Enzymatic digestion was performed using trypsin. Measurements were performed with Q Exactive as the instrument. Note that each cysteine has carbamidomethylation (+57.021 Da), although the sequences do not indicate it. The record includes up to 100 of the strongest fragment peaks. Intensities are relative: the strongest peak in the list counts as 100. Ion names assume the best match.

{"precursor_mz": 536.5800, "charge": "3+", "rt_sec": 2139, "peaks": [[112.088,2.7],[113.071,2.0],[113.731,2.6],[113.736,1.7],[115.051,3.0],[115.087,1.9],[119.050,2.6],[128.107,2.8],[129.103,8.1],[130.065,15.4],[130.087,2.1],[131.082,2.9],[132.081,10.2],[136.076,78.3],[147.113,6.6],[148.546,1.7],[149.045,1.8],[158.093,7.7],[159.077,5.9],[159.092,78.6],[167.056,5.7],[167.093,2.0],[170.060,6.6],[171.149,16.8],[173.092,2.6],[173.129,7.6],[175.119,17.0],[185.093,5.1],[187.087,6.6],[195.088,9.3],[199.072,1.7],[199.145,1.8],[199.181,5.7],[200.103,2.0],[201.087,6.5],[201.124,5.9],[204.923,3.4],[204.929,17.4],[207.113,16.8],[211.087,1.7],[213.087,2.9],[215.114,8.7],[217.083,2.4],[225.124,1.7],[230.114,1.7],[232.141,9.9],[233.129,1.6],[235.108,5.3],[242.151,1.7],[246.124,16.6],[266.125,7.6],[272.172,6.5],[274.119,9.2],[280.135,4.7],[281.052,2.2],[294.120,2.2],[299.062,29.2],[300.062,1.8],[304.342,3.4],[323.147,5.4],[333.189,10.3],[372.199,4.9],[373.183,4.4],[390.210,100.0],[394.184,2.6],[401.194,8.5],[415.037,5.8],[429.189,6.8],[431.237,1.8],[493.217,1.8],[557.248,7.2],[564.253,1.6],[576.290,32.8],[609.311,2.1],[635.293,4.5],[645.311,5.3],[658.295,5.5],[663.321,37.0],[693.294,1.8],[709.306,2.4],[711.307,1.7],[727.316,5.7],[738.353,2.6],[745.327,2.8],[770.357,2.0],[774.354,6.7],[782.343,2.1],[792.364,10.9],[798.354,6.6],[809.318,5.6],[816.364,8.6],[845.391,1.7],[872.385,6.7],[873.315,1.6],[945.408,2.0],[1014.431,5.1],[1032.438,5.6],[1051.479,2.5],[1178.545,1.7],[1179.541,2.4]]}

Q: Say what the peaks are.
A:
ion	m/z
y1 +R	175.119
y2 +G	232.141
y3 +T	333.189
y4 +G	390.210
y5 +W	576.290
y6 +S	663.321
y7 +E	792.364
y10 +TSA	1051.479
y11 +Q	1179.541
b2 +YA	235.108
b4 +GH	429.189
b5 +Q	557.248
b6 +T	658.295
b7 +S	745.327
b8 +A	816.364
b9 +E	945.408
b10 +S	1032.438
y1-NH3	158.093
y2-NH3	215.114
y4-H2O	372.199
y4-NH3	373.183
y5-NH3++	280.135
y6-H2O	645.311
y7-H2O	774.354
y8-H2O	845.391
b3-H2O	274.119
b7-H2O	727.316
b8-H2O	798.354
b10-H2O	1014.431
a2	207.113
a4	401.194
int SA-CO	131.082
int SA	159.077
int GH-CO	167.093
int AE-CO	173.092
int GH	195.088
int ES-H2O	199.072
int AE	201.087
int ES	217.083
int QT	230.114
int HQ	266.125
int GHQ	323.147
int AGHQ	394.184
imm(R-NH3)	112.088
imm(Y)	136.076
imm(W)	159.092

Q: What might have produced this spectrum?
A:
1. YAGHQTSAESWGTGR (almost certain)

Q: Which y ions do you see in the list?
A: y1, y2, y3, y4, y5, y6, y7, y10 and y11.

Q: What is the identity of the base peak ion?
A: The ion y4 accounts for m/z 390.210: the last 4 residues (GTGR), charge 1+.

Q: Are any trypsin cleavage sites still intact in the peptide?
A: Zero.

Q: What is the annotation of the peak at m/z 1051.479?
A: The identity of the m/z 1051.479 peak is y10: the last 10 residues (TSAESWGTGR), charge 1+.